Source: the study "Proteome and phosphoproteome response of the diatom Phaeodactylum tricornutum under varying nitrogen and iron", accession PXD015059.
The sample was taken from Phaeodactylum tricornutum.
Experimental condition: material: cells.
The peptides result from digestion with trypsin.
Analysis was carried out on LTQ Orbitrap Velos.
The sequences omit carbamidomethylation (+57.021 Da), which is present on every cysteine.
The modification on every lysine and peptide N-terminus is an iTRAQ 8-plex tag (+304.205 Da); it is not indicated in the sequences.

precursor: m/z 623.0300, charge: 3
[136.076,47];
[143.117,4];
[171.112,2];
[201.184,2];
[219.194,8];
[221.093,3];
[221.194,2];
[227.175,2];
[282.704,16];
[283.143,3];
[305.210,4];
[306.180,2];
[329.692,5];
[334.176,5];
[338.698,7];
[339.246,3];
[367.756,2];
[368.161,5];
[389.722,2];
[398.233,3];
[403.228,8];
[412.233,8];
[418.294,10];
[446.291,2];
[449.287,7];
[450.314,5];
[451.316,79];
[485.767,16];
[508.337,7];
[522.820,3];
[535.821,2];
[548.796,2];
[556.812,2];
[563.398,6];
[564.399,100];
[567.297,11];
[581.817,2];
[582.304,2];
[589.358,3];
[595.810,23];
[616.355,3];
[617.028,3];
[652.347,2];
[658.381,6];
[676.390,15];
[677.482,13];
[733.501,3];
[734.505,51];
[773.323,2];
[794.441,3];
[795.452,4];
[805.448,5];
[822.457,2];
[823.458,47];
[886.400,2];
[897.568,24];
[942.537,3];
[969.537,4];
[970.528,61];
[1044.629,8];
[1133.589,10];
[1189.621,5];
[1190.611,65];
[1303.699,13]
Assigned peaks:
451.316 → y1
564.399 → y2
282.704 → y2 2+
677.482 → y3
339.246 → y3 2+
734.505 → y4
367.756 → y4 2+
897.568 → y5
449.287 → y5 2+
1044.629 → y6
522.820 → y6 2+
418.294 → b1
589.358 → b3
676.390 → b4
823.458 → b5
970.528 → b6
1133.589 → b7
1190.611 → b8
1303.699 → b9
658.381 → b4-H2O
805.448 → b5-H2O
942.537 → a6
617.028 → p-H2O 3+
143.117 → int(GI-CO)
171.112 → int(GI)
221.093 → int(YG)
227.175 → int(IL)
334.176 → int(YGI)
368.161 → int(FYG)
136.076 → immonium Y
305.210 → tag ion
Possible peptides:
  IGNSFFYGILK	almost certain, 99%
Modified residues: only the fixed ones
Matched intensity: 80%
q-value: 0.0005
Organism: Phaeodactylum tricornutum
Residues whose order the peaks leave open: G2-N3